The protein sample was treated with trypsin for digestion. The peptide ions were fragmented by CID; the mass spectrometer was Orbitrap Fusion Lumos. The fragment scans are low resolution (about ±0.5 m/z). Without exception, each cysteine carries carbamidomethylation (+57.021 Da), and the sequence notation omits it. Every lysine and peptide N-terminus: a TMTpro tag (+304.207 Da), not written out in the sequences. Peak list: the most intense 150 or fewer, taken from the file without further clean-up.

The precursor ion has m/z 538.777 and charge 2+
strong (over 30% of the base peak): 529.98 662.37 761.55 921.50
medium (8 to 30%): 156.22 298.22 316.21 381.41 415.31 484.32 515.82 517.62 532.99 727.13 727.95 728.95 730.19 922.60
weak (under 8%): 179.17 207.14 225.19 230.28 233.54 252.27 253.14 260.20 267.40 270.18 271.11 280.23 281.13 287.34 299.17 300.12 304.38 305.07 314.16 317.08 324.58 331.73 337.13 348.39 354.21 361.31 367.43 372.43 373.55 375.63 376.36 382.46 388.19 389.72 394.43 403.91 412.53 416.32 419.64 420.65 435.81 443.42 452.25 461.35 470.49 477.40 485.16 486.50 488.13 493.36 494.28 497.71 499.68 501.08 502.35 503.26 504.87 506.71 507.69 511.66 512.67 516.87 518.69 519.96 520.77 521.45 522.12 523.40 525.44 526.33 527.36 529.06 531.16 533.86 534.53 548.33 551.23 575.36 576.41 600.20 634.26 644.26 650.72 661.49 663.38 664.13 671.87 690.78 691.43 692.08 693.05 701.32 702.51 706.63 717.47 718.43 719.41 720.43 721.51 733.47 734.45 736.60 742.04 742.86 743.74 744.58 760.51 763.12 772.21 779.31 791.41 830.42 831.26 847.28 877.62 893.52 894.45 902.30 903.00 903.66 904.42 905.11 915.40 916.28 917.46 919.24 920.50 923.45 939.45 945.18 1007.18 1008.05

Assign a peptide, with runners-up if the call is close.
ATGQVCH (0.99)

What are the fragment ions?
y1 +H (156.22) | y2 +C (316.21) | y3 +V (415.31) | y6 +TGQ (701.32) | b1 +A (376.36) | b2 +T (477.40) | b3 +G (534.53) | b4 +Q (662.37) | b5 +V (761.55) | b6 +C (921.50) | y2-H2O (298.22) | b5-NH3 (744.58) | prec-H2O++ (529.98) | y3 isotope (416.32) | b4 isotope (663.38) | y6 isotope (702.51) | b6 isotope (922.60)